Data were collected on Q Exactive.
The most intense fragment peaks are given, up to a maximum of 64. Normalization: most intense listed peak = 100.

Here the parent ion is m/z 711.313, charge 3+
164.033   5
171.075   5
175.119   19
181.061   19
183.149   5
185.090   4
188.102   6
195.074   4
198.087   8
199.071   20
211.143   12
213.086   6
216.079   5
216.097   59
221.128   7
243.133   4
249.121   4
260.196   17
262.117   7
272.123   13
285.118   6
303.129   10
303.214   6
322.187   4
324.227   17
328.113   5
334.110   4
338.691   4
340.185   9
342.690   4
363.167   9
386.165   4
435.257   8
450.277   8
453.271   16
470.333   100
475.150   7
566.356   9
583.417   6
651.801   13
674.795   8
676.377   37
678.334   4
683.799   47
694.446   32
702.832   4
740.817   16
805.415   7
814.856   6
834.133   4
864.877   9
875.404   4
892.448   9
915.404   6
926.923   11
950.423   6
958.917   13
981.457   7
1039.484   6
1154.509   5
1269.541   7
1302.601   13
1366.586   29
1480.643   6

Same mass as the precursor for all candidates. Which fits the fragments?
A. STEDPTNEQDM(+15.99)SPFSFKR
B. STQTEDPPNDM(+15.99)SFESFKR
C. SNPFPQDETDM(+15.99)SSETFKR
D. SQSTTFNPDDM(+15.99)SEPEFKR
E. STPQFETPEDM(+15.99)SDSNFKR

Answer: D

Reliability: confident
Explained peaks: 175.119 = y1 | 303.214 = y2 | 450.277 = y3 | 676.377 = y5 | 338.691 = y5++ | 805.415 = y6 | 892.448 = y7 | 1039.484 = y8 | 1154.509 = y9 | 1269.541 = y10 | 1366.586 = y11 | 683.799 = y11++ | 1480.643 = y12 | 740.817 = y12++ | 864.877 = y14++ | 915.404 = y15++ | 958.917 = y16++ | 216.097 = b2 | 303.129 = b3 | 1302.601 = y11-CH4SO | 651.801 = y11-CH4SO++ | 674.795 = y11-H2O++ | 926.923 = y16-CH4SO++ | 198.087 = b2-H2O | 199.071 = b2-NH3 | 285.118 = b3-H2O | 386.165 = b4-H2O | 188.102 = a2 | 185.090 = internal PD-CO | 213.086 = internal PD | 221.128 = internal TF-CO | 249.121 = internal TF | 262.117 = internal FN | 328.113 = internal PDD | 363.167 = internal TFN | 475.150 = internal PDDM(+15.99)